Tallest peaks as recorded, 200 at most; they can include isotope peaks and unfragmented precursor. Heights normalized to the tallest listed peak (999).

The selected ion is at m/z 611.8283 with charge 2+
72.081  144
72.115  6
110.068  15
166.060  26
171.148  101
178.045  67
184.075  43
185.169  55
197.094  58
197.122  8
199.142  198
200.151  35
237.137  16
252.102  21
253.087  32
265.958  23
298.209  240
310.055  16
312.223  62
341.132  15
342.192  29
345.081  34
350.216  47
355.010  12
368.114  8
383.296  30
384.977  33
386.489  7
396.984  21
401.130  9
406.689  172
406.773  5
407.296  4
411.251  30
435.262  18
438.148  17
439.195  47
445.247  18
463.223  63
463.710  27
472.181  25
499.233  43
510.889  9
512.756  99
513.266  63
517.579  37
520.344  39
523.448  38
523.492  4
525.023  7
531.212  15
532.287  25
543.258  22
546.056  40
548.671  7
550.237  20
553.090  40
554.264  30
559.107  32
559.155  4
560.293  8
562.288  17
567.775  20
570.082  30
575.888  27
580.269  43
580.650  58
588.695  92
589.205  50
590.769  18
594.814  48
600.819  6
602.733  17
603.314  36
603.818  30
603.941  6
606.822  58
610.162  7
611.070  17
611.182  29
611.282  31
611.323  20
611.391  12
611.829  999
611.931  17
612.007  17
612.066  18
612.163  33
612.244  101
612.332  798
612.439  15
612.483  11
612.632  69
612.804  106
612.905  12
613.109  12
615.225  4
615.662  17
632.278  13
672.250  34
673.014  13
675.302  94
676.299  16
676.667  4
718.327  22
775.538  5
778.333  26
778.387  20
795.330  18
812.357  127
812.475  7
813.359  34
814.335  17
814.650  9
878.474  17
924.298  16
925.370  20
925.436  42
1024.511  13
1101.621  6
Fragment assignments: 445.247 y4 | 675.302 y6 | 812.357 y7 | 925.436 y8 | 463.223 y8(2+) | 1024.511 y9 | 512.756 y9(2+) | 562.288 y10(2+) | 199.142 b2 | 298.209 b3 | 795.330 y7-NH3 | 171.148 a2 | 603.314 prec-NH3(2+) | 611.829 prec(2+) | 312.223 internal VVI | 350.216 internal VIH | 368.114 internal HDD | 72.081 Imm-V | 110.068 Imm-H | 603.818 prec-NH3(2+) isotope | 813.359 y7 isotope
Possible identities:
1. VVVIHDDVNGR, high
PTMs: none
Intensity explained: 41%
Bond coverage: 6 of 10
Taxon: Haloferax mediterranei
Order taken from the database: V8-R11

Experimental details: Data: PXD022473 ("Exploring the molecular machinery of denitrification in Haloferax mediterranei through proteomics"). Sample source (organism): Haloferax mediterranei ATCC 33500. The protein sample was treated with trypsin for digestion. Ions fragmented via CID.